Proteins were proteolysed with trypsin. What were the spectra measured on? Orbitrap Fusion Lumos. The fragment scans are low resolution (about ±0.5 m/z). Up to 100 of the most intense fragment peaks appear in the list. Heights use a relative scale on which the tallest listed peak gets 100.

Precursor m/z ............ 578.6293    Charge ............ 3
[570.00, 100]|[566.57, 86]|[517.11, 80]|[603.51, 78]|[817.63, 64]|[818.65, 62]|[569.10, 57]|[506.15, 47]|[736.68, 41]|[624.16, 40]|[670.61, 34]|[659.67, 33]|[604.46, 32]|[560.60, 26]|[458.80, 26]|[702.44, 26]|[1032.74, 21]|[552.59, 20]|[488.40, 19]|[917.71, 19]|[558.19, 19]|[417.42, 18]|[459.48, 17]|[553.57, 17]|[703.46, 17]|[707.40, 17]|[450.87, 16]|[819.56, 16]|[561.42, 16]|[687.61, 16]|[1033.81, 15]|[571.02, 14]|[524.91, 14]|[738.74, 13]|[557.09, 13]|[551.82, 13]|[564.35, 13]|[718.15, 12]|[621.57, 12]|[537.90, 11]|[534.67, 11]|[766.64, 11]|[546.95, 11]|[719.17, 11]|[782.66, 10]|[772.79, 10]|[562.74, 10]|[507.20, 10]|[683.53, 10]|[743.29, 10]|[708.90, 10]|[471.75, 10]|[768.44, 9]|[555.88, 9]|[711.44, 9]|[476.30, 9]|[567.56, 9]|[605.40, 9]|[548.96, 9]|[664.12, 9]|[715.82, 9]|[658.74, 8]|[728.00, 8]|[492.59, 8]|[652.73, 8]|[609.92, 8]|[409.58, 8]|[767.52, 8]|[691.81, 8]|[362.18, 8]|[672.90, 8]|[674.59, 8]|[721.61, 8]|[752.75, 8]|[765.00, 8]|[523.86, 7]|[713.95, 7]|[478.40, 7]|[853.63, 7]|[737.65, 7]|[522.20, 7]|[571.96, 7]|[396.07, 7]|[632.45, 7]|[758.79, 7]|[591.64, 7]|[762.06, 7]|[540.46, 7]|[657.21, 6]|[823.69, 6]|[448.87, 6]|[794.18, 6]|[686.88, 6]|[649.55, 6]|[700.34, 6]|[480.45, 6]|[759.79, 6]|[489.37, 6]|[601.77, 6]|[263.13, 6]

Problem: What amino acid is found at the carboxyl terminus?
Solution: Arginine, symbol R.

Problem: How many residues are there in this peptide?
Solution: A total of 15 residues.

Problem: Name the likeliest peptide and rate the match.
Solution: FDVNKDVVDVDAIER
ID confidence: 99%

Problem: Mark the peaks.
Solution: 409.58 [y7(2+)] | 417.42 [y3] | 476.30 [b4] | 488.40 [y4] | 489.37 [y4 iso1] | 517.11 [b9(2+)] | 603.51 [y5] | 624.16 [b11(2+)] | 659.67 [b12(2+)] | 702.44 [y6 or b6-NH3] | 736.68 [y13(2+)] | 794.18 [y14(2+)] | 817.63 [y7] | 917.71 [b8] | 1032.74 [b9] | 1033.81 [b9 iso1]

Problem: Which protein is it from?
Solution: NADH dehydrogenase [ubiquinone] 1 beta subcomplex subunit 9 (SELMODRAFT_448879, D8TAY1), residues 56 to 70; the same sequence is also encoded elsewhere (other genes: 1).